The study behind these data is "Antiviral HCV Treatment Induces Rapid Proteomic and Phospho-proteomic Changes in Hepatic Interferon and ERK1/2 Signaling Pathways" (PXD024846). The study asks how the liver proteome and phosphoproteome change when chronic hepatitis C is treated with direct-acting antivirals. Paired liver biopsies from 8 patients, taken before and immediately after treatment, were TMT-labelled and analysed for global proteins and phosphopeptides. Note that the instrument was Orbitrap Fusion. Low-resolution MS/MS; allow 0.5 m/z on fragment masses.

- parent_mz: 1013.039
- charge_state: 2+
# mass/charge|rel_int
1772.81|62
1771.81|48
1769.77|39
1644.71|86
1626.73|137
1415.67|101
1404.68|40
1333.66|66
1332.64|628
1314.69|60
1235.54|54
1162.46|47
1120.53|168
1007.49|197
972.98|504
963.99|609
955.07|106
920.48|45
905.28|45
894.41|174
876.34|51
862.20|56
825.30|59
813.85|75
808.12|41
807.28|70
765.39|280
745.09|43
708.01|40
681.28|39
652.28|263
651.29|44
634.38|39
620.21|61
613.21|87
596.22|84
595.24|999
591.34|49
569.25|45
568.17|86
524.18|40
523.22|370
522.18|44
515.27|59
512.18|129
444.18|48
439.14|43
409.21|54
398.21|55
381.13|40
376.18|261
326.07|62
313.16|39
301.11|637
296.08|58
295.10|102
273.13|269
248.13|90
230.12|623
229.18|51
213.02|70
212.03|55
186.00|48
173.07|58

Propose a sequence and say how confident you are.
1) (+229.16)-APNT(+79.97)PDILEIEFK(+229.16) (0.99)

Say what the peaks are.
a(1)+ (273.13), b(1)+ (301.11), y(1)+ (376.18), b(2)-NH3+ (381.13), b(2)+ (398.21), b(3)+ (512.18), y(2)+ (523.22), y(2)+ M+1 (524.18), b(4)-H3PO4+ (595.24), b(4)-H3PO4+ M+1 (596.22), y(3)-H2O+ (634.38), y(3)+ (652.28), y(4)+ (765.39), b(6)-H3PO4+ (807.28), b(6)-H3PO4+ M+1 (808.12), y(12)-H3PO4++ (813.85), y(5)-H2O+ (876.34), y(5)+ (894.41), b(6)+ (905.28), b(7)-H3PO4+ (920.48), precursor-H3PO4++ (963.99), y(6)+ (1007.49), y(7)+ (1120.53), b(9)-H3PO4+ (1162.46), y(8)+ (1235.54), y(9)-H2O+ (1314.69), y(9)+ (1332.64), y(9)+ M+1 (1333.66), b(11)-H3PO4+ (1404.68), y(10)-H3PO4+ (1415.67), y(12)-H3PO4+ (1626.73)